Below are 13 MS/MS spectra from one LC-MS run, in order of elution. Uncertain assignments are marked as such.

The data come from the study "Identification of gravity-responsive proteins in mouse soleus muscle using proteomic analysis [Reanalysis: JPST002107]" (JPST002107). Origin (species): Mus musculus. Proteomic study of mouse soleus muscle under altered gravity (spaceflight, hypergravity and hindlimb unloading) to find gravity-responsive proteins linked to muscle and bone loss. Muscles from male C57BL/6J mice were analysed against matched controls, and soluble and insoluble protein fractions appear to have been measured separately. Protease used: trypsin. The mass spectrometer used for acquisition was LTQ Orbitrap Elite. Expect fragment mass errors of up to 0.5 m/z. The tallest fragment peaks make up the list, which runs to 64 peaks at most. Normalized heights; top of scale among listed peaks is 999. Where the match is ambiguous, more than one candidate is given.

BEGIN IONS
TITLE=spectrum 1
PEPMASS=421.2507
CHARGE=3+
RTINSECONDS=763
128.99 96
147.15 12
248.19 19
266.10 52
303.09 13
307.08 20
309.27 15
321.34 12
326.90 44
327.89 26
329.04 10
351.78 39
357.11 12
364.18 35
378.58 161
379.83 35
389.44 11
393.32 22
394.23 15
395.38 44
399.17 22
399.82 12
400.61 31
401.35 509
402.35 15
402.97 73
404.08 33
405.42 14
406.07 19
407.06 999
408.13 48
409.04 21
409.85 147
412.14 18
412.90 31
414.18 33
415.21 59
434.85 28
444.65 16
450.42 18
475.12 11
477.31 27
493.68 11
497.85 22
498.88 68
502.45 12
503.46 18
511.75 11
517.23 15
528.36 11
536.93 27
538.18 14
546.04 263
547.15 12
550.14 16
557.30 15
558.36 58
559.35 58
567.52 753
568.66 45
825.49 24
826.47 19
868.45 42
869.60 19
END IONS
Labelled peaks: 128.99 y1-H2O, 266.10 b2, 378.58 y9+++, 434.85 y7++, 498.88 y8++, 567.52 y9++, 868.45 y7, 869.60 y7 isotope
Interpretation: KHKPPK(+43.01)VQEK
Confidence: moderate
Neutral mass: 1260.730 Da

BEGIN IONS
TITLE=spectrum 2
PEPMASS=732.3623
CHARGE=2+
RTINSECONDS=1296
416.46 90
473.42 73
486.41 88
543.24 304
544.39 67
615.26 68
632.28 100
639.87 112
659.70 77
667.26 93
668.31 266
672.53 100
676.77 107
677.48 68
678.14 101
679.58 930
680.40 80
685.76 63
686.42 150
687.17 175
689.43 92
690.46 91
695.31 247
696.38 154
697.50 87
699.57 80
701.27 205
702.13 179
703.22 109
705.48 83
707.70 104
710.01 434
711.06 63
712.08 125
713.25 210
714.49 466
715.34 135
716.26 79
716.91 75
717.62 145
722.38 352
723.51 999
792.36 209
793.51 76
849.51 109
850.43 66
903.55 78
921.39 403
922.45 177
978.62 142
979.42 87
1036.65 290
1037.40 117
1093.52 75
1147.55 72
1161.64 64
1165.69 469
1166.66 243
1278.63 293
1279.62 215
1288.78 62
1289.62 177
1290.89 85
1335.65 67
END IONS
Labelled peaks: 416.46 y3, 543.24 b4, 544.39 b4 isotope, 615.26 y5-NH3, 632.28 y5, 639.87 y10++, 672.53 b5, 723.51 parent-H2O++, 792.36 y6, 793.51 y6 isotope, 903.55 y7-H2O, 921.39 y7, 922.45 y7 isotope, 1036.65 y8, 1147.55 y9-H2O, 1161.64 b9, 1165.69 y9, 1166.66 y9 isotope, 1278.63 y10, 1279.62 y10 isotope, 1289.62 b10
Interpretation: K(+57.02)LEDEC(+57.02)SELKR
Confidence: low
Alternative assignments: (+57.02)-KLEDEC(+57.02)SELKR (very low)
Same sequence; the site is what is uncertain.
Neutral mass: 1462.710 Da

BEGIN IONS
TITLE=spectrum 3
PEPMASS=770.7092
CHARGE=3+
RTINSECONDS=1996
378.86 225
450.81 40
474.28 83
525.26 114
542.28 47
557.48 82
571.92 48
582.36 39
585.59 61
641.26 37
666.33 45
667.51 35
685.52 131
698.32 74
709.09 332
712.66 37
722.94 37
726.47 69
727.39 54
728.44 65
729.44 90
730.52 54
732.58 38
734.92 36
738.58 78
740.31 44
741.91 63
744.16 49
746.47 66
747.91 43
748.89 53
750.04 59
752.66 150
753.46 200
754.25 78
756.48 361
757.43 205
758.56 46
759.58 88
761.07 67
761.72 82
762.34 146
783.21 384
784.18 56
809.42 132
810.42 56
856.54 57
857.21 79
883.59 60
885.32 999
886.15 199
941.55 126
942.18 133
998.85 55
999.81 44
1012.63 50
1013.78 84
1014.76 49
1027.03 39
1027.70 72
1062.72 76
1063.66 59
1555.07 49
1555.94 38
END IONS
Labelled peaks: 378.86 y7++, 474.28 y4, 525.26 b6-NH3, 542.28 b6, 582.36 b7-NH3, 709.09 y22+++, 726.47 y15++, 728.44 b8-H2O, 729.44 b8-NH3, 730.52 b8-NH3 isotope, 746.47 b8, 756.48 y7, 757.43 y7 isotope, 783.21 y16++, 856.54 y17++, 885.32 y18++, 941.55 y19++, 998.85 y20++, 1027.03 y21++, 1062.72 y22++
Interpretation: GEAGNIGFP(+15.99)GPKGPSGDPGKP(+15.99)GER
Confidence: very low
Neutral mass: 2309.106 Da

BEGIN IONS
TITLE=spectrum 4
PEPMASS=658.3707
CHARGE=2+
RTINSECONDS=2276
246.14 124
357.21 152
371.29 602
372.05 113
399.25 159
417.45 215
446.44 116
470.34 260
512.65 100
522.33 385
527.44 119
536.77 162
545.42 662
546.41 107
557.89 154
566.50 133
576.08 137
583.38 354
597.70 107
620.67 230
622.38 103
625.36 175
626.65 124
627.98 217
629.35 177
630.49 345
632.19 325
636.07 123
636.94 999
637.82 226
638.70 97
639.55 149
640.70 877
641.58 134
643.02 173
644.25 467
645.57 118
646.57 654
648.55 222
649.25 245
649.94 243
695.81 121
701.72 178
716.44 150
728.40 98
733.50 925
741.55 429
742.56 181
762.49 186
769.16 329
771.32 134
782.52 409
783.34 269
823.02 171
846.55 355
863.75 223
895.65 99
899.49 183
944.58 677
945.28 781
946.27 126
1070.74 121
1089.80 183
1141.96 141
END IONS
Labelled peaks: 246.14 y2, 399.25 y3-H2O, 417.45 y3, 470.34 b4, 545.42 y4, 546.41 y4 isotope, 583.38 b5, 646.57 y5, 716.44 y6-NH3, 733.50 y6, 846.55 y7, 899.49 b8, 1070.74 b9
Interpretation: LINELSTQK(+43.01)AR
Confidence: high
Molecular formula: C55H98N18O19
Neutral mass: 1314.727 Da

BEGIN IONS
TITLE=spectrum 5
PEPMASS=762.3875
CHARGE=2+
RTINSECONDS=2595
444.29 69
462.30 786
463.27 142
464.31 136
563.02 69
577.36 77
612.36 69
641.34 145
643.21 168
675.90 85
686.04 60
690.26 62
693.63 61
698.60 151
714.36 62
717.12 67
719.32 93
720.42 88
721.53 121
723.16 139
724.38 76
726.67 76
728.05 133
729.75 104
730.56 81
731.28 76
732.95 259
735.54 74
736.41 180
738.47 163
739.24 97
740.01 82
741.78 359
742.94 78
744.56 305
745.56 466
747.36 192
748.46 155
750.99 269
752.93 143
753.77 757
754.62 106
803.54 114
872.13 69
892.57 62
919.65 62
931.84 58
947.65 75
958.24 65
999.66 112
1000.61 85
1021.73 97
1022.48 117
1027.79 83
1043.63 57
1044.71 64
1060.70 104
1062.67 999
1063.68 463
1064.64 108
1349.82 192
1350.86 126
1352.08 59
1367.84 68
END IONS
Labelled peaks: 444.29 y4-H2O, 462.30 y4, 463.27 y4 isotope, 464.31 b4, 577.36 y5, 698.60 y12++, 721.53 b6, 753.77 parent-H2O++, 803.54 y7, 919.65 a8, 947.65 b8, 1043.63 y9-NH3, 1044.71 b9-H2O, 1060.70 y9, 1062.67 b9, 1063.68 b9 isotope, 1349.82 b12, 1350.86 b12 isotope
Interpretation: KIAEQELLDASER plus a sodium ion in place of a proton (+21.982 Da), site not determined
Confidence: high
Neutral mass: 1522.760 Da

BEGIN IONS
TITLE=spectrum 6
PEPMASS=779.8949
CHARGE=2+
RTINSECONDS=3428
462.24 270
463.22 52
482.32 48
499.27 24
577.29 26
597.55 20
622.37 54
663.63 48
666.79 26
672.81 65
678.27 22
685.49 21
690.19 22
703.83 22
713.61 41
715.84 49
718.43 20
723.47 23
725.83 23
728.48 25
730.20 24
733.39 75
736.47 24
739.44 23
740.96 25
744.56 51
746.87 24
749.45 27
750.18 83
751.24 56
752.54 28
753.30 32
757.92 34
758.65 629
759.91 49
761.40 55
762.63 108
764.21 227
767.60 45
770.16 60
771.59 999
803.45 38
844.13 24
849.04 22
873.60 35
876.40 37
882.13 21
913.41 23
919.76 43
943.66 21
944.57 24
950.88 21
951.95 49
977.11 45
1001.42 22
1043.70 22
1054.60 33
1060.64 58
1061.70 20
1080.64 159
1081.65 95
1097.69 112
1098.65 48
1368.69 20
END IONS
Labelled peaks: 462.24 y4, 463.22 y4 isotope, 482.32 b4-NH3, 499.27 b4, 577.29 y5, 739.44 b6-NH3, 803.45 y7, 1060.64 y9, 1061.70 y9 isotope, 1080.64 b9-NH3, 1081.65 b9-NH3 isotope, 1097.69 b9, 1098.65 b9 isotope
Interpretation: (+43.01)-RVAEQELLDASER
Confidence: very low
Neutral mass: 1557.775 Da

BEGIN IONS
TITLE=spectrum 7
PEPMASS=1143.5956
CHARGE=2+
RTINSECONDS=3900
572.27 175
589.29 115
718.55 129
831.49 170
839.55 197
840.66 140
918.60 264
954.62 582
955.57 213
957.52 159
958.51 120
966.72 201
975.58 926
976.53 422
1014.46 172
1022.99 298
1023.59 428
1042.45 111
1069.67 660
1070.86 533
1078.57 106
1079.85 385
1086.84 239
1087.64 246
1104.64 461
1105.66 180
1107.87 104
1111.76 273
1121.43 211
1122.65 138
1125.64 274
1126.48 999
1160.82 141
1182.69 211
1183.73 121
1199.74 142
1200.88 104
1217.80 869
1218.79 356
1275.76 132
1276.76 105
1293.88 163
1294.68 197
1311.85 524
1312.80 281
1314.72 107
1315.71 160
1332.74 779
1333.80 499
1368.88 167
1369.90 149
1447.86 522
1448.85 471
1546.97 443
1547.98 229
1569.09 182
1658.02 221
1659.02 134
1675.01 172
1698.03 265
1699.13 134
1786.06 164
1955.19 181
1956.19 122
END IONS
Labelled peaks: 589.29 y4, 718.55 y5, 831.49 y6, 839.55 b7, 918.60 y7, 954.62 b8, 955.57 b8 isotope, 957.52 y8-H2O or y16-H2O++, 966.72 y16++, 975.58 y8, 976.53 y8 isotope, 1069.67 b9, 1070.86 b9 isotope, 1104.64 y9, 1105.66 y9 isotope, 1182.69 b10, 1183.73 b10 isotope, 1199.74 y10-H2O, 1200.88 y10-H2O isotope, 1217.80 y10, 1218.79 y10 isotope, 1294.68 b11-NH3, 1311.85 b11, 1312.80 b11 isotope, 1314.72 y11-H2O, 1315.71 y11-NH3, 1332.74 y11, 1333.80 y11 isotope, 1368.88 b12, 1369.90 b12 isotope, 1447.86 y12, 1448.85 y12 isotope, 1546.97 y13, 1547.98 y13 isotope, 1675.01 y14, 1698.03 b15, 1699.13 b15 isotope, 1955.19 b17, 1956.19 b17 isotope
Interpretation: IKLEQQVDDLEGSLEQEK(+57.02)K
Confidence: low
Alternative assignments: IKLEQQVDDLEGSLEQE(+57.02)KK (very low)
Same sequence; the site is what is uncertain.
Neutral mass: 2285.177 Da

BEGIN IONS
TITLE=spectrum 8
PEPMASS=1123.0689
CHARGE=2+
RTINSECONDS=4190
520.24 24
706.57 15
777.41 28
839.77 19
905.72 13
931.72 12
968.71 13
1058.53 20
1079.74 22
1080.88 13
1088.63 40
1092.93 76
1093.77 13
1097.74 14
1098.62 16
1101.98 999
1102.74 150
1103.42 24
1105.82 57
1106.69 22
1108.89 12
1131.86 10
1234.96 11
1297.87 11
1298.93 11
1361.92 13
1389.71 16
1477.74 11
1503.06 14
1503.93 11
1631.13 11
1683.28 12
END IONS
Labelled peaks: 520.24 y4, 777.41 y7, 1079.74 b10-H2O, 1080.88 b10-H2O isotope, 1097.74 b10
Interpretation: LATALQKLEEAEK(+43.01)AADESER
Confidence: very low
Alternative assignments: (+43.01)-LATALQKLEEAEKAADESER (very low)
Same sequence; the site is what is uncertain.
Neutral mass: 2244.123 Da

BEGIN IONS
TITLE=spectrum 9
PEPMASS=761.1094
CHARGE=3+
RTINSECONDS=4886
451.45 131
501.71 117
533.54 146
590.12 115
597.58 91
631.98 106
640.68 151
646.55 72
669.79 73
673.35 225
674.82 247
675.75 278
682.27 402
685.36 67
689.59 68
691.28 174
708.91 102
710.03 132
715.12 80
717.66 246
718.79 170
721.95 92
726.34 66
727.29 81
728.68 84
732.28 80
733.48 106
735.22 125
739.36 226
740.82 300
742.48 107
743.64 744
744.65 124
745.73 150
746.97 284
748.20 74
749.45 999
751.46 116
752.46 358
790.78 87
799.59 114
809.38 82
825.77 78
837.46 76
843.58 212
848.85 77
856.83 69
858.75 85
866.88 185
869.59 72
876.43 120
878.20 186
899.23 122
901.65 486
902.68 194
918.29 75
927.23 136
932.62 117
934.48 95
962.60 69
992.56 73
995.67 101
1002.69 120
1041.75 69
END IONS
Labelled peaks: 451.45 y8++, 533.54 b9++ or y14+++, 590.12 b10++ or y5, 640.68 b11++, 682.27 b12-H2O++ or b12-NH3++, 685.36 y12-H2O++, 691.28 y6, 739.36 b13++, 799.59 y14++, 837.46 b15-H2O++, 876.43 b8-H2O, 901.65 y8, 902.68 y8 isotope, 1002.69 y9
Interpretation: LSVDLRPLK(+43.01)ITTPLTDQTVK
Confidence: very low
Neutral mass: 2280.306 Da

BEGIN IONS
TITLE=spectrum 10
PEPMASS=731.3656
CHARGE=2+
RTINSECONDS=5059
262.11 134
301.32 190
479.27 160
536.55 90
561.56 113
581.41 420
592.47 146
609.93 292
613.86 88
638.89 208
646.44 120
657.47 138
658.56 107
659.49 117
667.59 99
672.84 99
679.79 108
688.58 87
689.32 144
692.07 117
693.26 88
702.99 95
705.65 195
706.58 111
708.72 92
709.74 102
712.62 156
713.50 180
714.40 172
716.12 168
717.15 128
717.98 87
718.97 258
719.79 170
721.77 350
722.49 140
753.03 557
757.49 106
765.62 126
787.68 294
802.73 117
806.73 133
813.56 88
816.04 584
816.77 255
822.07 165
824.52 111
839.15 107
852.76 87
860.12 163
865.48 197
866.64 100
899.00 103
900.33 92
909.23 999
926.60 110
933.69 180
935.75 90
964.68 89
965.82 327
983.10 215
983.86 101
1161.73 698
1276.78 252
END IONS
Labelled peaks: 301.32 b3, 479.27 y4, 581.41 y10++, 592.47 y5, 638.89 y11++, 705.65 y6, 706.58 y6 isotope, 722.49 parent-H2O++, 757.49 b7, 806.73 y7, 935.75 y8, 1161.73 y10, 1276.78 y11
Interpretation: (+57.02)-GADPEETILNAFK
Confidence: low
Alternative assignments: GAD(+57.02)PEETILNAFK (very low)
Same sequence; the site is what is uncertain.
Neutral mass: 1460.717 Da

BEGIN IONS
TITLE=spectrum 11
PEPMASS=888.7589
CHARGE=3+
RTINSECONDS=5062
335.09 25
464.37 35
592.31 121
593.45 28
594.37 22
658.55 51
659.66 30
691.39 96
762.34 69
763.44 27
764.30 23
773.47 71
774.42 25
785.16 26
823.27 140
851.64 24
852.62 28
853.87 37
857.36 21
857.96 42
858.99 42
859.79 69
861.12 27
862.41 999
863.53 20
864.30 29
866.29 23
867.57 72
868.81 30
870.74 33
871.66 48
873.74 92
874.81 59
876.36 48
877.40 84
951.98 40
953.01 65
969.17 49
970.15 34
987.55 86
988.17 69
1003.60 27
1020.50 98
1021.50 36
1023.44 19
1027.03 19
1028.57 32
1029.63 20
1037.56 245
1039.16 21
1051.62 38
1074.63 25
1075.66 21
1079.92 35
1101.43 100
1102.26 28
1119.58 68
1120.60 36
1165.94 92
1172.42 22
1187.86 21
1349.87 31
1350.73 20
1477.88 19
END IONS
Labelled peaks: 464.37 y3, 592.31 y4, 593.45 y4 isotope, 658.55 b11++, 691.39 y5, 762.34 y6, 763.44 y6 isotope, 773.47 b13++, 823.27 b14++, 951.98 b16++, 987.55 b17++, 1020.50 y8, 1021.50 y8 isotope, 1074.63 b9, 1075.66 b9 isotope, 1101.43 b19++ or y19-H2O++, 1119.58 y9, 1120.60 y9 isotope, 1165.94 b20++
Interpretation: (+57.02)-KKMDADLSQLQTEVEEAVQEC(+57.02)R
Confidence: very low
Alternative assignments: KK(+57.02)MDADLSQLQTEVEEAVQEC(+57.02)R (very low); K(+57.02)KMDADLSQLQTEVEEAVQEC(+57.02)R (very low); KKM(+57.02)DADLSQLQTEVEEAVQEC(+57.02)R (very low)
Same sequence; the site is what is uncertain.
Neutral mass: 2663.255 Da

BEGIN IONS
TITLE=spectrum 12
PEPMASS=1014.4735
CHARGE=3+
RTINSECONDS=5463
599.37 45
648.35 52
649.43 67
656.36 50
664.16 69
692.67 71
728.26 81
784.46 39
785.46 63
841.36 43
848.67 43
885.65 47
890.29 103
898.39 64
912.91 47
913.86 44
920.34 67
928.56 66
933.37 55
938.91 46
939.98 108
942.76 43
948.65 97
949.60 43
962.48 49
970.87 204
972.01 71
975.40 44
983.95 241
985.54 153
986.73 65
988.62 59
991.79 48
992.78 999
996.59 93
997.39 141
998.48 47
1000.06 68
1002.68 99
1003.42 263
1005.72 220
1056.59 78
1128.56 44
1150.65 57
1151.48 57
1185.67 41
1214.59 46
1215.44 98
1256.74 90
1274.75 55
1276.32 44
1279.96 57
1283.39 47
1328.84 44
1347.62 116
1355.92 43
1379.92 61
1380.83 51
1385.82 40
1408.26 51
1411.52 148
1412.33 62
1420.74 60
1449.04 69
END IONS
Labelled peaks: 656.36 y5, 785.46 y6, 985.54 y8, 986.73 y8 isotope, 997.39 y18-H2O++ or y18-NH3++, 1056.59 y9, 1150.65 y20++, 1185.67 y10, 1214.59 y21++, 1256.74 y11, 1385.82 y12
Interpretation: QVEQEKC(+57.02)ELQAALEEAEASLEH(+57.02)EEGK
Confidence: very low
Alternative assignments: QVEQEKC(+57.02)EIQAALEEAEASLEH(+57.02)EEGK (very low); QVEQEKC(+57.02)ELQAALEEAEASLEHE(+57.02)EGK (very low); QVEQEKC(+57.02)ELQAALEEAEASLEHEE(+57.02)GK (very low)
Neutral mass: 3040.399 Da

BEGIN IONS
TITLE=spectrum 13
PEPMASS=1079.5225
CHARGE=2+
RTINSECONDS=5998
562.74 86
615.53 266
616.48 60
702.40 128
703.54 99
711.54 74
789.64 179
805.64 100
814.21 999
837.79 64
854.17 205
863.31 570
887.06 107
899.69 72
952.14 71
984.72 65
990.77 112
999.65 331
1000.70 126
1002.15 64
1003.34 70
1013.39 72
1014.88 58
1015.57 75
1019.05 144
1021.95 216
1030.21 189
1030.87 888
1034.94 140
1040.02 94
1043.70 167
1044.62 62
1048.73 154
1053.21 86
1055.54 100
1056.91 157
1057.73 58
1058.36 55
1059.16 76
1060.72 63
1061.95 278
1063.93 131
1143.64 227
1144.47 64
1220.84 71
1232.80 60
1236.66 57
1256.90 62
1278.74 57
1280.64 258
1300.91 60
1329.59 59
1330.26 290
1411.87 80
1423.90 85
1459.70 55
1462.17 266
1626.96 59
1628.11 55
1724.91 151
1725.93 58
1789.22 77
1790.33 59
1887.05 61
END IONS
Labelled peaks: 615.53 y5, 616.48 y5 isotope, 702.40 y6, 789.64 y7, 805.64 y15-H2O++, 814.21 y16-H3PO4++, 854.17 y16-H2O++, 863.31 y16++, 999.65 y9, 1000.70 y9 isotope, 1015.57 b10, 1030.87 parent-H3PO4++, 1143.64 y11, 1144.47 y11 isotope, 1256.90 y12, 1423.90 y13, 1626.96 y16-H3PO4, 1628.11 y16-H3PO4 isotope, 1724.91 y16, 1725.93 y16 isotope, 1887.05 b19
Interpretation: TFGGAPGFS(+79.97)LGSPLSSPVFPR
Confidence: high
Molecular formula: C97H145N24O30P
Neutral mass: 2157.030 Da